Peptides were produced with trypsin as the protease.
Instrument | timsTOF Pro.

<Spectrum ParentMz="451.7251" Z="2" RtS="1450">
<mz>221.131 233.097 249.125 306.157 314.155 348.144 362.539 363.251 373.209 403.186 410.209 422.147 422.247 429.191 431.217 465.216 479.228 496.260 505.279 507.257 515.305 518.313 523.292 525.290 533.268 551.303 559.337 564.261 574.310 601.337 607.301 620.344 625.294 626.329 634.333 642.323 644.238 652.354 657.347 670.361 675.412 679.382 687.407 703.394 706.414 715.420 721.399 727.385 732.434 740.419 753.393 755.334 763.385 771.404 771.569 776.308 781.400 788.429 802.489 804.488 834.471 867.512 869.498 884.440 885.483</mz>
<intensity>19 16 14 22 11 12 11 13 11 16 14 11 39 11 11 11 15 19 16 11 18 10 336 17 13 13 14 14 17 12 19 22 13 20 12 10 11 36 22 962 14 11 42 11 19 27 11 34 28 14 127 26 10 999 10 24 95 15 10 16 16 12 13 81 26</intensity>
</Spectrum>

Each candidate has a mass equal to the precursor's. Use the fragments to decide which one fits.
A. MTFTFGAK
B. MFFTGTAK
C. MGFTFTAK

A, i.e. MTFTFGAK. Matched b and y ion counts: 5 for A, 1 for B and 1 for C.

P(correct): 99%
Identified fragments: 422.247 is y4, 523.292 is y5, 670.361 is y6, 771.404 is y7, 233.097 is b2, 505.279 is y5-H2O, 652.354 is y6-H2O, 753.393 is y7-H2O, 221.131 is TF-CO internal, 249.125 is TF internal